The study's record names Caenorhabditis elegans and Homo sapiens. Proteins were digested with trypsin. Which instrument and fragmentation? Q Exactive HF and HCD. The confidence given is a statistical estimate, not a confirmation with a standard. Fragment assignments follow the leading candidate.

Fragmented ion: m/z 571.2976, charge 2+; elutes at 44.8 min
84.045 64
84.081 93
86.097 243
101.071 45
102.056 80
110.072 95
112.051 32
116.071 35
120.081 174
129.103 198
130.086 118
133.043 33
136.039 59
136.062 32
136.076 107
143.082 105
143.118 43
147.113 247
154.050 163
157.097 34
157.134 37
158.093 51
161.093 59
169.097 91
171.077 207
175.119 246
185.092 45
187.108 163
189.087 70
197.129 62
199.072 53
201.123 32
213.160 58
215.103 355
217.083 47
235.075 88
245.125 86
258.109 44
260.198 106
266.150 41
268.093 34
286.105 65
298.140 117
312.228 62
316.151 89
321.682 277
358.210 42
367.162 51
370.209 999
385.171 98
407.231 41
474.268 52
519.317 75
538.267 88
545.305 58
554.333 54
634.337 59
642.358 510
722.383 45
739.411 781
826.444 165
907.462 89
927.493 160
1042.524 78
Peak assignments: y1 (175.119), y4 (474.268), y5 (545.305), y6 (642.358), y6²⁺ (321.682), y7 (739.411), y7²⁺ (370.209), y8 (826.444), y9 (927.493), y10 (1042.524), b2 (215.103), b3 (316.151), y1-NH3 (158.093), y7-NH3 (722.383), b3-H2O (298.140), b4-H2O (385.171), a2 (187.108), internal AA (143.082), internal SP-CO (157.097), internal TS-CO (161.093), internal PA (169.097), internal TS-H2O (171.077), internal SP (185.092), internal TS (189.087), internal DT-H2O (199.072), internal DT (217.083), internal PPA (266.150), Imm-E-H2O (84.045), Imm-E (102.056)
Ranking:
- VDTSPPAAVER - 99%
Calculated mass: 1140.5775 Da
Precursor error: +2.8 ppm
Intensity explained: 64%
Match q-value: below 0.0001
Precursor neutral mass: 1140.581 Da
Residues whose order the peaks leave open: A8-E10